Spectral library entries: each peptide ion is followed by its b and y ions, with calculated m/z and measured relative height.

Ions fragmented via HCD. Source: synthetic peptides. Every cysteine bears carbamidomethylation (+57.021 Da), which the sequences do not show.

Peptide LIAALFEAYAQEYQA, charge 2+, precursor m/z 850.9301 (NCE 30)
218.114	84	y2
227.175	48	b2
298.213	65	b3
369.250	100	b4
381.177	41	y3
482.334	26	b5
629.402	22	b6
638.278	14	y5
758.445	26	b7
829.482	71	b8
992.545	41	b9
1063.582	19	b10

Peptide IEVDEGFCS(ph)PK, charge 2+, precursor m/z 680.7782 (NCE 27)
147.113	6	y1
243.134	100	b2
244.166	6	y2
342.202	8	b3
411.164	6	y3
457.229	6	b4
559.715	6	y9²⁺
571.195	6	y4
718.263	6	y5
775.284	35	y6
904.327	15	y7
1019.354	62	y8
1118.422	84	y9
1247.465	13	y10

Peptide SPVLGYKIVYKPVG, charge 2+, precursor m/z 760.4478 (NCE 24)
185.092	5	b2
272.160	100	y3
284.160	18	b3
397.245	11	b4
400.255	12	y4
454.266	6	b5
562.329	1	y10²⁺
563.319	7	y5
617.329	6	b6
618.871	7	y11²⁺
624.871	7	b11²⁺
662.387	5	y6
668.405	4	y12²⁺
673.398	11	b12²⁺
716.932	4	y13²⁺
722.932	20	b13²⁺
745.424	8	b7
775.471	6	y7
858.508	10	b8
903.566	4	y8
957.577	16	b9
1066.630	3	y9
1120.640	16	b10
1123.651	10	y10
1236.735	4	y11
1248.735	32	b11
1335.803	1	y12

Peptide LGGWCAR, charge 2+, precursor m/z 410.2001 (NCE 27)
171.113	13	b2
175.119	3	y1
228.134	3	b3
246.156	3	y2
296.637	2	y4²⁺
325.147	2	y5²⁺
406.187	19	y3
592.266	9	y4
649.287	41	y5
706.309	100	y6

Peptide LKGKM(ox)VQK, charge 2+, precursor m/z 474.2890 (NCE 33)
147.113	41	y1
242.186	16	b2
275.171	10	y2
353.699	4	y6²⁺
374.240	9	y3
417.747	53	y7²⁺
427.303	2	b4
521.275	10	y4
574.338	2	b5
649.370	4	y5
673.407	8	b6
706.392	100	y6
801.465	8	b7
834.487	13	y7

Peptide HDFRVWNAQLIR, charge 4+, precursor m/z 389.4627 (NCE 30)
175.119	60	y1
201.147	1	y3²⁺
253.093	32	b2
278.635	21	b4²⁺
288.203	75	y2
328.169	32	b5²⁺
401.287	100	y3
421.209	18	b6²⁺
478.230	93	b7²⁺
513.749	41	b8²⁺
529.346	23	y4
556.263	5	b4
577.778	1	b9²⁺
655.331	5	b5
841.410	5	b6
955.453	5	b7
1026.490	2	b8

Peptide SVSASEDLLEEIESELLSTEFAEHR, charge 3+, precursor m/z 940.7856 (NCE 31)
175.119	32	y1
187.108	75	b2
274.140	29	b3
312.178	41	y2
330.167	8	y5²⁺
345.177	5	b4
394.688	2	y6²⁺
432.209	3	b5
441.220	17	y3
488.728	4	y8²⁺
512.258	22	y4
545.270	3	y9²⁺
601.812	3	y10²⁺
659.326	34	y5
676.278	4	b7
709.849	6	y12²⁺
774.370	4	y13²⁺
788.369	25	y6
789.362	12	b8
830.912	5	y14²⁺
889.416	34	y7
895.434	7	y15²⁺
902.447	3	b9
959.955	14	y16²⁺
976.448	100	y8
1016.497	14	y17²⁺
1073.039	4	y18²⁺
1089.532	60	y9
1130.553	6	y19²⁺
1160.532	2	b11
1195.074	3	y20²⁺
1202.616	35	y10
1238.590	7	y21²⁺
1274.109	2	y22²⁺
1317.625	7	y23²⁺
1331.659	13	y11
1418.691	36	y12
1547.734	37	y13
1660.818	14	y14
1789.860	9	y15
1918.903	9	y16

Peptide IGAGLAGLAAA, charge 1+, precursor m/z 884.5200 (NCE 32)
161.092	5	y2
171.113	9	b2
232.129	11	y3
242.150	63	b3
299.171	100	b4
402.235	5	y5
412.255	49	b5
473.272	11	y6
483.293	61	b6
540.314	91	b7
653.398	39	b8
724.435	36	b9
795.472	15	b10

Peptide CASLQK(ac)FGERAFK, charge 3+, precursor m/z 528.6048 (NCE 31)
147.113	16	y1
183.113	2	y3²⁺
232.075	19	b2
294.181	6	y2
319.107	11	b3
354.195	4	y6²⁺
365.218	2	y3
365.681	1	b6²⁺
427.730	8	y7²⁺
432.191	1	b4
512.782	19	y8²⁺
521.319	5	y4
560.250	4	b5
576.812	33	y9²⁺
610.298	2	b10²⁺
633.354	22	y10²⁺
650.362	2	y5
676.870	100	y11²⁺
707.383	29	y6
712.388	32	y12²⁺
854.452	34	y7
1024.557	16	y8
1152.616	7	y9

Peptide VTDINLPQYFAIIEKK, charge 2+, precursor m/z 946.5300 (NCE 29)
147.113	2	y1
201.123	7	b2
275.208	6	y2
316.150	19	b3
404.250	5	y3
429.234	7	b4
517.334	11	y4
543.277	15	b5
618.853	6	y10²⁺
630.419	4	y5
656.361	17	b6
675.395	2	y11²⁺
701.456	5	y6
732.417	2	y12²⁺
788.958	2	y13²⁺
846.472	2	y14²⁺
848.524	5	y7
896.996	2	y15²⁺
1011.587	5	y8
1139.646	2	y9
1191.604	1	b10
1236.699	100	y10
1349.783	11	y11
1463.826	15	y12
1691.937	2	y14